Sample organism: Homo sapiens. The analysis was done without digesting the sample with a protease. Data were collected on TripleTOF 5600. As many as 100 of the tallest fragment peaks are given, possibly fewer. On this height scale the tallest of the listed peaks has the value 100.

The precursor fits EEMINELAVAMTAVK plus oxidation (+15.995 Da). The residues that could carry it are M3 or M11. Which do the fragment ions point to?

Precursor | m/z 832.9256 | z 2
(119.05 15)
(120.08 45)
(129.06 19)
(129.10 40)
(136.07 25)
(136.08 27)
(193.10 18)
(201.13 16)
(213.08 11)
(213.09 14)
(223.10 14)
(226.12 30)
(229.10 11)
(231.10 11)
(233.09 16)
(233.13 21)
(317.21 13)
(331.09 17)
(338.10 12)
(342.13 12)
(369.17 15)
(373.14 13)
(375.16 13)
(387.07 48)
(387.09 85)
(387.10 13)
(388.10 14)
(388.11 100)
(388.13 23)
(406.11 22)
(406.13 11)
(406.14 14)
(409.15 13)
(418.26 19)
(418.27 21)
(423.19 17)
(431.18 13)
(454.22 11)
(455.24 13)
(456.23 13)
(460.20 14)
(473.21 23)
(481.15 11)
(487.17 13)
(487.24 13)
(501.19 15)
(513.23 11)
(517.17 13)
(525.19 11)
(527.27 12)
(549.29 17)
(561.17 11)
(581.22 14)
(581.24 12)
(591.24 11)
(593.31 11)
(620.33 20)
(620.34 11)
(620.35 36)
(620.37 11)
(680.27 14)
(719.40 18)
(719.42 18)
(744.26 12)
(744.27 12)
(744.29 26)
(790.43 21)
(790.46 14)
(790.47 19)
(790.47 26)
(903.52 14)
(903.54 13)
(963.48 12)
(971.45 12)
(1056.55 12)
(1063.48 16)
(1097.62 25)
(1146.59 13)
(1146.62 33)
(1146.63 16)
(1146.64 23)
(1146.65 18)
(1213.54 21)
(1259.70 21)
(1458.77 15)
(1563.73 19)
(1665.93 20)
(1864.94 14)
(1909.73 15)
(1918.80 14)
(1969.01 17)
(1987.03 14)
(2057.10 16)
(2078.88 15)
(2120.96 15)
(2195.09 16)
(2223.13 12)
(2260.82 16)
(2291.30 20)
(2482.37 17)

The ions y6 at 620.35, y11 at 1146.62 and y12 at 1259.70 fit M3 and not M11. The position is M3, as in EEM[+15.9949]INELAVAMTAVK.

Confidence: 0.99
Ion assignments: {"317.21": "y3", "418.27": "y4", "549.29": "y5", "620.35": "y6", "719.40": "y7", "790.46": "y8", "903.54": "y9", "1146.62": "y11", "1259.70": "y12", "406.13": "b3", "129.10": "y1-H2O", "342.13": "b3-CH4SO", "388.11": "b3-H2O", "501.19": "b4-H2O", "744.29": "b6-H2O", "231.10": "a2"}